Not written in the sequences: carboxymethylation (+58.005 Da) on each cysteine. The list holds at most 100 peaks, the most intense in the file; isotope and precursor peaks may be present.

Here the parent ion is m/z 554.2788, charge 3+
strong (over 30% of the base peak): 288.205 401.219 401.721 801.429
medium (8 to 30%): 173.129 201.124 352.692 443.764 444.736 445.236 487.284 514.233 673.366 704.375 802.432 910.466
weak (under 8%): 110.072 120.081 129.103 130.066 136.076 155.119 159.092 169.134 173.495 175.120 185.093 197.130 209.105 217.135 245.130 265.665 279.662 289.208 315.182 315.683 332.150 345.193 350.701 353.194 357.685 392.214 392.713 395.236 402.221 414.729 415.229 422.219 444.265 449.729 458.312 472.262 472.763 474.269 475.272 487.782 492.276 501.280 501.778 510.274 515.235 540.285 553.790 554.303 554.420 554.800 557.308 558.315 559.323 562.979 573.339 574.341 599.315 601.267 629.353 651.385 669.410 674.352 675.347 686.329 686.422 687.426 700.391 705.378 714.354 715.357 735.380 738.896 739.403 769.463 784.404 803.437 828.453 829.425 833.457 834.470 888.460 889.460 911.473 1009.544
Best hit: KNTSGWWQGELQAR - weak, 60%
Ions assigned:
y1: 175.120
y6: 673.366
y7: 801.429
y7^2+: 401.219
y5-NH3: 599.315
y7-NH3: 784.404
y7-H2O^2+: 392.214
W immonium: 159.092
y7-H2O^2+ isotope: 392.713
y7^2+ isotope: 401.721
y7^2+ 2nd isotope: 402.221
y7 isotope: 802.432
y7 2nd isotope: 803.437

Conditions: The sample was taken from Homo sapiens. Conditions of this sample: material: immortalized podocytes, streptavidin pulldown; treatment: BioID bait Cdc42; genotype: wild type. Protease: trypsin. Spectra from Orbitrap Fusion.